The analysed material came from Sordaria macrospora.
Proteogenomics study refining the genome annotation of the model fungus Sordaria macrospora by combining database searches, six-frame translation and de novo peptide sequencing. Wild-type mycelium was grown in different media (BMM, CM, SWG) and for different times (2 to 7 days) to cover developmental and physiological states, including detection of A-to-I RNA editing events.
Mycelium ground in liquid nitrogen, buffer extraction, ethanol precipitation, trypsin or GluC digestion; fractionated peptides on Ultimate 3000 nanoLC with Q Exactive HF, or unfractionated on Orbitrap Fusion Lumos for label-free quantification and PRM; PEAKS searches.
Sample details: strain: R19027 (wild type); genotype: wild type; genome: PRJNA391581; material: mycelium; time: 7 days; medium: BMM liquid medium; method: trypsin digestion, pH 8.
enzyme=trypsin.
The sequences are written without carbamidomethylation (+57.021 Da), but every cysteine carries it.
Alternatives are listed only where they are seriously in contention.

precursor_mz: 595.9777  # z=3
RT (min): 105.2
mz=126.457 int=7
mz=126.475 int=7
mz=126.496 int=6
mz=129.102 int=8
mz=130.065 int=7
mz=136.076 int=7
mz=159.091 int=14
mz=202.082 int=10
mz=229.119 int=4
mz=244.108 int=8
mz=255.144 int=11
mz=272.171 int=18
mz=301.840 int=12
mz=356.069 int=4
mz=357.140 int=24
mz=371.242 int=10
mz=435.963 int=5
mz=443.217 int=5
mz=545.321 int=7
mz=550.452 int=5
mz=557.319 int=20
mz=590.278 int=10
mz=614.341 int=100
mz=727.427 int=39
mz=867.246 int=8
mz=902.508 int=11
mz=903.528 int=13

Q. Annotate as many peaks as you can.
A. 272.171 y2+, 371.242 y3+, 557.319 y4+, 614.341 y5+, 727.427 y6+, 229.119 b2+, 443.217 b4+, 590.278 b5+, 255.144 y2-NH3+, 244.108 GW internal, 357.140 PGSD internal, 159.091 immonium W

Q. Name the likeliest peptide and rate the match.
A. LDVDFPGSDLLGWVPR
Match confidence: 0.99
Close rivals: none found